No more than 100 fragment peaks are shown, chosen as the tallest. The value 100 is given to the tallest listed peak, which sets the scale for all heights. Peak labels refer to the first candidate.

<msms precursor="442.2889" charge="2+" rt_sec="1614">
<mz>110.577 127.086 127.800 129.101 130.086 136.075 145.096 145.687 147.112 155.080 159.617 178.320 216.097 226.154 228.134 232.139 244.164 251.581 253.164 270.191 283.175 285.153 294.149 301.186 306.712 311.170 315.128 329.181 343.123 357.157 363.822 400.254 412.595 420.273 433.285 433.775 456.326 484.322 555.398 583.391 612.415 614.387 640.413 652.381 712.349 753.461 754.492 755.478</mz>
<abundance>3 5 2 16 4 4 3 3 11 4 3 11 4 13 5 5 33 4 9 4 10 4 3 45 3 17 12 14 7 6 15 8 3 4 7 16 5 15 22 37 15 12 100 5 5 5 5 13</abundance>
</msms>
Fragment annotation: y1 at 147.112 | y2 at 244.164 | y3 at 301.186 | y4 at 400.254 | y6 at 614.387 | b2 at 270.191 | b4 at 484.322 | b5 at 583.391 | b6 at 640.413 | y1-H2O at 129.101 | y1-NH3 at 130.086 | y2-H2O at 226.154 | y3-H2O at 283.175 | y7-NH3 at 753.461 | b2-NH3 at 253.164 | a4 at 456.326 | a5 at 555.398 | a6 at 612.415 | p-H2O++ at 433.285 | p-NH3++ at 433.775 | internal GP-CO at 127.086 | internal GP at 155.080
Putative IDs:
1. IRTLVGPK, 99%
Precursor error: -2.1 ppm
Matched intensity: 71%
Cleavages seen: 5 of 7
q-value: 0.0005
Precursor neutral mass: 882.563 Da

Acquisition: Species listed for the study: Yarrowia lipolytica and Rhodotorula toruloides. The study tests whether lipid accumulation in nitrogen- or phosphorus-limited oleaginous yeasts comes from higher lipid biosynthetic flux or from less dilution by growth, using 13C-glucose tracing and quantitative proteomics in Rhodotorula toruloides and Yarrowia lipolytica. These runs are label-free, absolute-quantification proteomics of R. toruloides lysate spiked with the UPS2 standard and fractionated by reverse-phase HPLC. The sample: strain: IFO0880; material: cells; method: label-free data-dependent acquisition, Orbitrap Fusion Lumos. enzyme=trypsin. Fragmented using HCD.